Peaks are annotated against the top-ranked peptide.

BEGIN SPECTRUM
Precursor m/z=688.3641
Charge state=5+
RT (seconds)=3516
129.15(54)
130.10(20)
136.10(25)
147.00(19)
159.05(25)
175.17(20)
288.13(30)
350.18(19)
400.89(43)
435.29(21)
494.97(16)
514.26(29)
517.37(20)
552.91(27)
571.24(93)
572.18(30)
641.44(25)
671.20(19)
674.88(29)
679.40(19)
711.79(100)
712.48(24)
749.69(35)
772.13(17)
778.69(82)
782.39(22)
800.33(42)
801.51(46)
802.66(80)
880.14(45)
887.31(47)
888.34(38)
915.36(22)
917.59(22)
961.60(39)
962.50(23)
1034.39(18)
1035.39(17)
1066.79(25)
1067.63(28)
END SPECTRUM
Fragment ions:
| m/z | ion |
|---|---|
| 175.17 | y1 |
| 288.13 | y2 |
| 514.26 | y4 |
| 571.24 | y5 |
| 350.18 | y6++ |
| 915.36 | y8 |
| 961.60 | y17++ |
| 641.44 | y17+++ |
| 1066.79 | y19++ |
| 749.69 | y20+++ |
| 778.69 | y21+++ |
| 671.20 | b6 |
| 887.31 | b8 |
| 1034.39 | b9 |
| 400.89 | b7++ or y7++ |
| 782.39 | y7-H2O or b7-H2O |
| 800.33 | b7 or y7 |
| 880.14 | y24+++ or b24+++ |
| 136.10 | imm. Y |
| 572.18 | y5 isotope |
Peptide matches:
  NVREATESFASNPIHYRPVAVALDTKGPEIR - firm, 99%
Mods: none; Calculated mass: 3436.7852 Da; Mass error: -0.3 ppm; Bond coverage: 13 of 30; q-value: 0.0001

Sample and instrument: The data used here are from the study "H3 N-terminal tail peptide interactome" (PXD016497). The specimen is from Xenopus laevis. Sample details: material: egg extract; extract: biotinylated H3.3 N-terminal tail peptide pull-down, streptavidin beads. Cleavage enzyme: trypsin. Instrument used: Orbitrap Fusion. Fragmentation used: HCD. MS2 resolution: low (0.5 m/z tolerance).